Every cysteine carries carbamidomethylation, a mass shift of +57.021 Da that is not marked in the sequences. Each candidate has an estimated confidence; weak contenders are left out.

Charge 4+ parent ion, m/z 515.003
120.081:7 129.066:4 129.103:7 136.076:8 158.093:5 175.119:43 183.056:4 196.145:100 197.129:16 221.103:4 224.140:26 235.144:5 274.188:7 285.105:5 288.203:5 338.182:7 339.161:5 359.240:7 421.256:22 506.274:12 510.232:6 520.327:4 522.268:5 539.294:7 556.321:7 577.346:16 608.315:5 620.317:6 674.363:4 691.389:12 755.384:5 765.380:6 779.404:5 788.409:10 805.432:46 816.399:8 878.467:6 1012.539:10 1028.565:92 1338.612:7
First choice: M[Oxidation]HLRPQVSEEDVNM[Oxidation]AIR (very high)
PTMs: oxidation on M1 and oxidation on M14
Formula: C84H141N27O29S2
Protein: DNA replication licensing factor MCM2 (LOC118277869, A0A2H1WC07)
Species: Spodoptera frugiperda
Ions assigned:
mz,ion
158.09,y1-17
175.12,y1
221.10,b2-64
285.11,b2
288.20,y2
359.24,y3
506.27,y4
556.32,y5-64
620.32,y5
779.40,b6
816.40,y7-18
878.47,b7
1338.61,b11

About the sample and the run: The study covers Spodoptera frugiperda and Trichoplusia ni. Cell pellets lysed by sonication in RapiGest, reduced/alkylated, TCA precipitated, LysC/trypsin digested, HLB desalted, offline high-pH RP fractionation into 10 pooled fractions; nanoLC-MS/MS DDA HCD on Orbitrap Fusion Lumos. Recorded for this sample: strain: Sf21; material: cells; extract: tryptic peptides, high pH reversed-phase prefractionated; method: MaxQuant Andromeda peak list, HCD FTMS. enzyme=trypsin. The peak lists were processed by MaxQuant, which moves fragments of known charge to their 1+ m/z.